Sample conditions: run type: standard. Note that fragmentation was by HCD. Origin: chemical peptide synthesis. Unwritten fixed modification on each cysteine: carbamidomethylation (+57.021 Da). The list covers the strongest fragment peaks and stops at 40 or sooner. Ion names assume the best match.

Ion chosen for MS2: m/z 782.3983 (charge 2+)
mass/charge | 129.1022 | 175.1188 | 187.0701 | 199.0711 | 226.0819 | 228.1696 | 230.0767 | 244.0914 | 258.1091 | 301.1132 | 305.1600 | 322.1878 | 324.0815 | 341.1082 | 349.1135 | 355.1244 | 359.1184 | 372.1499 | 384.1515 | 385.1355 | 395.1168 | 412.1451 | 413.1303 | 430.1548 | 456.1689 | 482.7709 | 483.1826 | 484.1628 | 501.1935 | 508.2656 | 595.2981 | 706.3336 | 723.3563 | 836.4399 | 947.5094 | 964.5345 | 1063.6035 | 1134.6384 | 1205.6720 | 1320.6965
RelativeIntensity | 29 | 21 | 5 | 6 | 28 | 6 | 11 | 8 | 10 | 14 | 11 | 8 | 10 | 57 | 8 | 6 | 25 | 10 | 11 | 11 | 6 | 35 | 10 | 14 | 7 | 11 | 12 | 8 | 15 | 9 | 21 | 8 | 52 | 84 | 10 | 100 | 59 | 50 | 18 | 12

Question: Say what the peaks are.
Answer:
mz,ion
175.1188,y1 +R
322.1878,y2 +F
508.2656,y3 +W
595.2981,y4 +S
723.3563,y5 +Q
836.4399,y6 +I
964.5345,y7 +K
482.7709,y7^2+
1063.6035,y8 +V
1134.6384,y9 +A
1205.6720,y10 +A
1320.6965,y11 +D
244.0914,b2 +EN
359.1184,b3 +D
430.1548,b4 +A
501.1935,b5 +A
305.1600,y2-17
706.3336,y5-17
947.5094,y7-17
226.0819,b2-18
341.1082,b3-18
412.1451,b4-18
413.1303,b4-17
483.1826,b5-18
484.1628,b5-17
187.0701,internal DA
228.1696,internal VK
230.0767,internal ND
258.1091,internal DAA
301.1132,internal NDA
372.1499,internal NDAA

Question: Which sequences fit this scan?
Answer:
1. ENDAAVKIQSWFR	almost certain

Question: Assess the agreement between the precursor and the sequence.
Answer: Taking 782.3993 as the calculated m/z, the error equals -1.3 ppm.

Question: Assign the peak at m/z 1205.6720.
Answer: m/z 1205.6720 = y10; the last 10 residues (AAVKIQSWFR), charge 1+.